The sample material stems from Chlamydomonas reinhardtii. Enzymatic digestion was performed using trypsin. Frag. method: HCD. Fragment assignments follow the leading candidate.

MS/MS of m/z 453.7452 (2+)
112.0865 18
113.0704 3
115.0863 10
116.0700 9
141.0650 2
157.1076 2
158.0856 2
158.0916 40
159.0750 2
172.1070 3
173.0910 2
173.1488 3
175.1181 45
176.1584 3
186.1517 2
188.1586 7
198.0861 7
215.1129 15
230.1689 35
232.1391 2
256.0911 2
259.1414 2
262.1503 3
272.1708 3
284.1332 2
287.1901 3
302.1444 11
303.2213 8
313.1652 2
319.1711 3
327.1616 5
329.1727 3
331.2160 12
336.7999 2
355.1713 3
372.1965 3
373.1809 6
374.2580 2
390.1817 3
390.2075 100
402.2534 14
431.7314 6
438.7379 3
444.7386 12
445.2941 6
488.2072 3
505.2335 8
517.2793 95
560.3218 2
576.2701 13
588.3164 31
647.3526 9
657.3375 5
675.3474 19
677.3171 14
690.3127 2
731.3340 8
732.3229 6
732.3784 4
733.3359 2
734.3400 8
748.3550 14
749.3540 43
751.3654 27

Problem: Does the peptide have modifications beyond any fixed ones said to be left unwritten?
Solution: Yes, specifically a TMT 6/10/11-plex tag on the N-terminus.

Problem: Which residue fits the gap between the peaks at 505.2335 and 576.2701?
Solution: A residue mass of 71.0371, that of alanine (A), matches the observed gap of 71.0366.

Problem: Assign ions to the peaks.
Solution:
112.0865,Imm-R-17
141.0650,internal AS-18
157.1076,y1-18
158.0916,y1-17
159.0750,internal AS
175.1181,y1
215.1129,y2-17
230.1689,cleaved tag
232.1391,y2
302.1444,y3-17
303.2213,a1
319.1711,y3
331.2160,b1
372.1965,y4-18
373.1809,y4-17
374.2580,a2
390.2075,y4
402.2534,b2
444.7386,p-18^2
488.2072,y5-17
505.2335,y5
517.2793,b3
560.3218,a4
576.2701,y6
588.3164,b4
647.3526,a5
657.3375,b5-18
675.3474,b5

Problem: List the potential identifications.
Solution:
* [+229.1629]-TADASGR 99%

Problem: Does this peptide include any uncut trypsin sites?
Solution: No missed cleavages.

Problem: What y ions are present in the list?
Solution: y1, y2, y3, y4, y5 and y6.

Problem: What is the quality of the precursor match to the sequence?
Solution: With a calculated m/z of 453.7458, the error comes to -1.2 ppm.

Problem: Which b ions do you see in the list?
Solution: b1, b2, b3, b4 and b5.